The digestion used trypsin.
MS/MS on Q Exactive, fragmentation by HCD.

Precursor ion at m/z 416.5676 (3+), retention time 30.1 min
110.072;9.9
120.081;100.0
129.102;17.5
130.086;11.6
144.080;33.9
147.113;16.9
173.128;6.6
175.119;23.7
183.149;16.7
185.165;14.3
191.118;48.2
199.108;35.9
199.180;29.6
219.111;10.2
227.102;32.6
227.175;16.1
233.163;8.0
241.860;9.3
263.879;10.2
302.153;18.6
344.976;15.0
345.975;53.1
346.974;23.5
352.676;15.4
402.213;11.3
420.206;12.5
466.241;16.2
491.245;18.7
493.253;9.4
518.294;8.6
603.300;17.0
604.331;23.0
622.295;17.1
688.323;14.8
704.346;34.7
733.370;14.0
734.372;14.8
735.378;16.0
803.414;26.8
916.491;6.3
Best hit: AFIIVTHYQR
Conf.: 99%
Chemical formula: C59H90N16O14; Bond coverage: 7 of 9; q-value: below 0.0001; Observed mass: 1246.681 Da; Residues the ladder does not order: A1-F2, Y8-Q9
Fragment ions: [(110.072, "imm(H)"), (120.081, "imm(F)"), (175.119, "y(1)"), (191.118, "a(2)"), (199.180, "int(II-28)"), (219.111, "b(2)"), (227.175, "int(II)"), (302.153, "y(4)(2+)"), (352.676, "y(5)(2+)"), (402.213, "y(6)(2+)"), (466.241, "y(3)"), (603.300, "y(4)"), (704.346, "y(5)"), (803.414, "y(6)"), (916.491, "y(7)")]